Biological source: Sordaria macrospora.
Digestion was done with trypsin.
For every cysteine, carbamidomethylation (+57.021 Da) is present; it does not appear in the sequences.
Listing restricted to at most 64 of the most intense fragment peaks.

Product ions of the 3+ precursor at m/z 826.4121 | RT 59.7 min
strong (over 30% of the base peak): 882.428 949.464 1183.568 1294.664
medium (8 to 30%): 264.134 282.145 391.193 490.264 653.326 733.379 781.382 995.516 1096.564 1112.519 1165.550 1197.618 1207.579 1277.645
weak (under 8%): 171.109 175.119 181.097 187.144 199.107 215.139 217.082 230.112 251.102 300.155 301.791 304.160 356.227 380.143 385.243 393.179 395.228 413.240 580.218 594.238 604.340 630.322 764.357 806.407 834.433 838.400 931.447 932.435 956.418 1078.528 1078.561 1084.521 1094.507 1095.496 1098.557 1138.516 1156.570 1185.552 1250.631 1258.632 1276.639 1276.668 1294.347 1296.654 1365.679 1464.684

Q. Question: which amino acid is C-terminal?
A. Arginine (R).

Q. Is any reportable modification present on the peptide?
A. No.

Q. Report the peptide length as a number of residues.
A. The peptide is 21 residues long.

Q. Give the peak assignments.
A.
175.119 → y1
304.160 → y2
391.193 → y3
490.264 → y4
653.326 → y5
781.382 → y6
882.428 → y7
995.516 → y8
1096.564 → y9
1197.618 → y10
1294.664 → y11
1365.679 → y12
356.227 → b3
604.340 → b5
733.379 → b6
834.433 → b7
949.464 → b8
1112.519 → b9
1183.568 → b10
764.357 → y6-NH3
1078.561 → y9-H2O
1276.639 → y11-H2O
1277.645 → y11-NH3
931.447 → b8-H2O
932.435 → b8-NH3
1094.507 → b9-H2O
1095.496 → b9-NH3
1165.550 → b10-H2O
1464.684 → b13-H2O
1078.528 → b19-H2O++
181.097 → internal-PT-H2O
187.144 → internal-TI-CO
199.107 → internal-PT
215.139 → internal-TI
217.082 → internal-TD
230.112 → internal-QT
282.145 → internal-PTT-H2O
300.155 → internal-PTT
380.143 → internal-TDY
393.179 → internal-TQY
413.240 → internal-PTTI

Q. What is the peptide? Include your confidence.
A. {"KVQTFETDYAPTTITQYVSER": "99%"}

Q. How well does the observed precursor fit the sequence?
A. The calculated m/z is 826.4113, so the error is +0.9 ppm.

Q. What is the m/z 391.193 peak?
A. The peak at m/z 391.193 is y3: the last 3 residues (SER), charge 1+.